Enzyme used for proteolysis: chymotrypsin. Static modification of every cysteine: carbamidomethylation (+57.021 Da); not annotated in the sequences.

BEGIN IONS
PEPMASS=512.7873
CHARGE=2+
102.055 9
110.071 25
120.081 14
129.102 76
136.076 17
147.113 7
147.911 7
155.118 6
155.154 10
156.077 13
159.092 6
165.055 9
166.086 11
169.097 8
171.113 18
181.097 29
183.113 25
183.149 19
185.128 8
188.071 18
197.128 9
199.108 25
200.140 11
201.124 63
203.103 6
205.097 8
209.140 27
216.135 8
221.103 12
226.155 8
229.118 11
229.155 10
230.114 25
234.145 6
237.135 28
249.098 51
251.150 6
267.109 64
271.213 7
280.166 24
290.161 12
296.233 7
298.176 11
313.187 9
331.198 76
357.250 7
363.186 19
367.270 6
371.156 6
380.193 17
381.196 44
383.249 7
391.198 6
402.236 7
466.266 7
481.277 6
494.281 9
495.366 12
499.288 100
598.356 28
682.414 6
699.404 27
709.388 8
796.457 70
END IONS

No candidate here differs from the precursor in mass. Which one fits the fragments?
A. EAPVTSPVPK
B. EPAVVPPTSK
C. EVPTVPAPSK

The answer is EVPTVPAPSK, option C. b and y ions that find a matching peak: 1 for A, 2 for B and 9 for C.

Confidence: 99%
Fragment matches: y1 147.113, y2 234.145, y3 331.198, y4 402.236, y5 499.288, y6 598.356, y7 699.404, y8 796.457, b2 229.118, y1-H2O 129.102, y2-H2O 216.135, y3-H2O 313.187, y5-H2O 481.277, a1 102.055, a2 201.124, a3 298.176, int(PTVPA) 466.266